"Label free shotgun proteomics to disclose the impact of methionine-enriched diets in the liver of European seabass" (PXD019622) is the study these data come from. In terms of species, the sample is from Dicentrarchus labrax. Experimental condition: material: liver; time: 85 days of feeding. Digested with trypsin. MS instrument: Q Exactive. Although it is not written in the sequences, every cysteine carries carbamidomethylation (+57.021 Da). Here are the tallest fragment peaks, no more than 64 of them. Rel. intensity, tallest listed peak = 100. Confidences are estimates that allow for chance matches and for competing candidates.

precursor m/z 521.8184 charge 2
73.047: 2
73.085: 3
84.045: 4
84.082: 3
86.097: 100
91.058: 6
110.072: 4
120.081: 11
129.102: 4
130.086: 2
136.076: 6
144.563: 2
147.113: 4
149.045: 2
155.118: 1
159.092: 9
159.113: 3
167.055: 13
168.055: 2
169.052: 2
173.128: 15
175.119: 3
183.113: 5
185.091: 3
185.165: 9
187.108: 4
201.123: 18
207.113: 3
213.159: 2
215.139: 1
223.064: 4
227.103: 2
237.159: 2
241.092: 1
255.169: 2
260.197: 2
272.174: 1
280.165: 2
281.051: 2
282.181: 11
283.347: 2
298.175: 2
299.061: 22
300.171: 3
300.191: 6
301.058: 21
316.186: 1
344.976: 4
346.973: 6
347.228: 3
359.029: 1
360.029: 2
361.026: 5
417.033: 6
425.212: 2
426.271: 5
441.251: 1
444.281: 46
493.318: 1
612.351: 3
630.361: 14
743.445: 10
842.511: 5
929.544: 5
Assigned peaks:
- y1 +K, 147.11
- y2 +L, 260.20
- y3 +S, 347.23
- y4 +P, 444.28
- y5 +W, 630.36
- y6 +L, 743.45
- y7 +V, 842.51
- y8 +S, 929.54
- b2 +IS, 201.12
- b3 +V, 300.19
- y1-H2O, 129.10
- y1-NH3, 130.09
- y4-H2O, 426.27
- y5-H2O, 612.35
- b2-H2O, 183.11
- b3-H2O, 282.18
- a2, 173.13
- SV-CO internal, 159.11
- PS internal, 185.09
- VL-CO internal, 185.17
- SV internal, 187.11
- VL internal, 213.16
- LW-CO internal, 272.17
- PSL-H2O internal, 280.17
- PSL internal, 298.18
- LW internal, 300.17
- Imm-K-NH3, 84.08
- Imm-L/I, 86.10
- Imm-W, 159.09
Matches: {"ISVLWPSLK": "99%"}
Formula: C51H83N11O12; Intensity explained: 66%; Organism: Dicentrarchus labrax; Measured neutral mass: 1041.622 Da; Order taken from the database: none